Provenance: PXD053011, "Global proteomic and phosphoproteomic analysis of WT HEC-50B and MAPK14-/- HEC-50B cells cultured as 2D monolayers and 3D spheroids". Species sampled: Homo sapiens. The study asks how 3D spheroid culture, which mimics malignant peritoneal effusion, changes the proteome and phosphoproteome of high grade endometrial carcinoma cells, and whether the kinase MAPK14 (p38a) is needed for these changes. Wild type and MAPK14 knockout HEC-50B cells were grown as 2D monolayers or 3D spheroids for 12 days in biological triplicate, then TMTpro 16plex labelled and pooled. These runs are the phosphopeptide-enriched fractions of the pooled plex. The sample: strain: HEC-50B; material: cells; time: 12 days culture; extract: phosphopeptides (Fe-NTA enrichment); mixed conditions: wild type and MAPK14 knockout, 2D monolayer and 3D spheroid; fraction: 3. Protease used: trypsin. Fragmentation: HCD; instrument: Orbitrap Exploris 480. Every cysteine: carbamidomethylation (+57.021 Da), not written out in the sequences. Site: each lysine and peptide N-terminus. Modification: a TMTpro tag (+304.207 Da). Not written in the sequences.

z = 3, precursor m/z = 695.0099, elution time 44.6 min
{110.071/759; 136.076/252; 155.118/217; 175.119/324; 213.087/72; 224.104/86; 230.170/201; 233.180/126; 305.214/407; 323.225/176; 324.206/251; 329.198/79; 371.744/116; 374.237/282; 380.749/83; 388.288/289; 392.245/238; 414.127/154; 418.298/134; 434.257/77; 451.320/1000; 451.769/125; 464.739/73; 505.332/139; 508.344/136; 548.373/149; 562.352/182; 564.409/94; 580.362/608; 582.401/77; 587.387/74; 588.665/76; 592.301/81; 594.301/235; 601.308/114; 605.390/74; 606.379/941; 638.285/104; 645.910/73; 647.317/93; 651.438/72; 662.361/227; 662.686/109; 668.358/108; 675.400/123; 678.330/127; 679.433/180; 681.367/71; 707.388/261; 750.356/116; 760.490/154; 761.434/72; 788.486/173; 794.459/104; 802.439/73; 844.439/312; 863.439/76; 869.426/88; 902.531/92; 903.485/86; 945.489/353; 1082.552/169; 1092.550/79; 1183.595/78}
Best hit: SPS(ph)PFTHTHLAQGYR, probability 65%; S(ph)PSPFTHTHLAQGYR, probability 35%
These differ only in where the modification sits.
Protein: Breast cancer type 1 susceptibility protein (BRCA1, P38398) | Protein positions: 1189-1203 | Protein's organism: Homo sapiens | Precursor neutral mass: 2082.008 Da
What each peak is (top candidate): 110.071 = H immonium; 136.076 = Y immonium; 175.119 = y1; 305.214 = tag ion; 392.245 = b1; 464.739 = y8-NH3(2+); 592.301 = y10(2+); 594.301 = y5; 638.285 = b3-H2O; 707.388 = y6; 802.439 = b5-H3PO4; 844.439 = y7; 903.485 = b6-H3PO4; 945.489 = y8; 1082.552 = y9; 1183.595 = y10